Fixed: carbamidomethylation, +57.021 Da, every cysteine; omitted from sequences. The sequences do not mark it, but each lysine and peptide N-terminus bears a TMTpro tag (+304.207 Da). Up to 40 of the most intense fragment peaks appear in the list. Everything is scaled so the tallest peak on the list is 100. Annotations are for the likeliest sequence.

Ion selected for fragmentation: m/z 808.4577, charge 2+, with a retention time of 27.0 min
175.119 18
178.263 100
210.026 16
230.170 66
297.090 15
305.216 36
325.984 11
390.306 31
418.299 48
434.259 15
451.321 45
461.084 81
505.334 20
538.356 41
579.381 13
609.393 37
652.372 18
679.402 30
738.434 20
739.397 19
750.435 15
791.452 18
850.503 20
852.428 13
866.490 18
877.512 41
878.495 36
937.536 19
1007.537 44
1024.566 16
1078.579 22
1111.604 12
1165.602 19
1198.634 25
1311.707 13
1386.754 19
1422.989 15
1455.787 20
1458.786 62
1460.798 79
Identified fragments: 451.321 = y1 | 538.356 = y2 | 609.393 = y3 | 738.434 = y4 | 866.490 = y5 | 937.536 = y6 | 1024.566 = y7 | 1111.604 = y8 | 1198.634 = y9 | 418.299 = b1 | 505.334 = b2 | 679.402 = b4 | 750.435 = b5 | 878.495 = b6 | 1007.537 = b7 | 1078.579 = b8 | 1165.602 = b9 | 390.306 = a1 | 850.503 = a6 | 305.216 = cleaved tag
Plausible peptides:
#1 LSSSAQEASK: fairly confident
Mods: only the fixed ones
Chemical formula: C56[13C]14H120N14[15N]4O24
Matched intensity: 46%
Cleavages seen: 9 of 9
Protein match: Delta(3,5)-Delta(2,4)-dienoyl-CoA isomerase, mitochondrial (Ech1, O35459)
Protein's organism: Mus musculus
Precursor neutral mass: 1614.901 Da
Cleavage: one end was not made by the enzyme
Stretches of unproven order: none

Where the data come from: Taxon: Mus musculus. The sample: material: heart. Cleaved with trypsin. MS2 spectra: HCD, acquired on Orbitrap Fusion Lumos.